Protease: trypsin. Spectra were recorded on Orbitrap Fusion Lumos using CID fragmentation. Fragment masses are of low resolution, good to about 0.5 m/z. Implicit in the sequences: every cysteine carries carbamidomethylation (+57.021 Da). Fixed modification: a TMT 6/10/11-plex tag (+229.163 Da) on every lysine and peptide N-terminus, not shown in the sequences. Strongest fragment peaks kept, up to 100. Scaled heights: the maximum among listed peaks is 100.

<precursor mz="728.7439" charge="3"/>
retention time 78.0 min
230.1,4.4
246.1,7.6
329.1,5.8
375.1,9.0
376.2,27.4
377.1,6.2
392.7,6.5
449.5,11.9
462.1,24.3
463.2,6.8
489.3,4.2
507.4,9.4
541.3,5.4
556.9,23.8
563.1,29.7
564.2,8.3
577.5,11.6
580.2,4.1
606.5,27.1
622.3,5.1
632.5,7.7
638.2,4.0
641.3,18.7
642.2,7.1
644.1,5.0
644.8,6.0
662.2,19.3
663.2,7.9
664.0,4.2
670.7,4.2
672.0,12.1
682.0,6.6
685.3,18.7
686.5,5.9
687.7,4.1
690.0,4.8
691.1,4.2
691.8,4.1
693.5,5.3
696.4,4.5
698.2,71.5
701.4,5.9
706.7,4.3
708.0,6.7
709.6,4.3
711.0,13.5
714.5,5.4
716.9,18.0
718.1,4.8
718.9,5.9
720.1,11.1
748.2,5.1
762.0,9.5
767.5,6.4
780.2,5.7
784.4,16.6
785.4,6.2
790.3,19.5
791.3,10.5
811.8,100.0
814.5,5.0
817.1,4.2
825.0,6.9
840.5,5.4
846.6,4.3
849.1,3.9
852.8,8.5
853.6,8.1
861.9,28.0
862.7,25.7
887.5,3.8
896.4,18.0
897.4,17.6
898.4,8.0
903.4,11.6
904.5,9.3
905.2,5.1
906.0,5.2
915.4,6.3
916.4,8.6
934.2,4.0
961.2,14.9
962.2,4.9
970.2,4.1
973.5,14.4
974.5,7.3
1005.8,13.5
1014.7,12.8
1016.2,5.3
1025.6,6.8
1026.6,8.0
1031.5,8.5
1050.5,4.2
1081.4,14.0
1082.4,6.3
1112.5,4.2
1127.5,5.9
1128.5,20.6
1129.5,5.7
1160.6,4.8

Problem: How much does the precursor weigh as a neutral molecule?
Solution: Subtract 1.00728 from the m/z and multiply the result by 3: 2183.210 Da.

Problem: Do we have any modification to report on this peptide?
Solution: None to report.

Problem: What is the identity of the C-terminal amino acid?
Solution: R, arginine.

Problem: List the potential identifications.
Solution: AAALEVLQQQLQVTSEAR (prob. 99%)

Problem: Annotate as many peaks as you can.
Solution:
246.1 → y2
375.1 → y3
462.1 → y4
463.2 → y4 isotope
563.1 → y5
564.2 → y5 isotope
577.5 → b9++
580.2 → y10++
641.3 → b10++
662.2 → y6
663.2 → y6 isotope
685.3 → b5
698.2 → b11++
762.0 → b12++
784.4 → b6
785.4 → b6 isotope
790.3 → y7
791.3 → y7 isotope
811.8 → b13++
852.8 → b14-H2O++
861.9 → b14++
896.4 → b15-H2O++
903.4 → y8
1005.8 → b17++
1025.6 → b8
1031.5 → y9

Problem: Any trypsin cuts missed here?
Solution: Zero.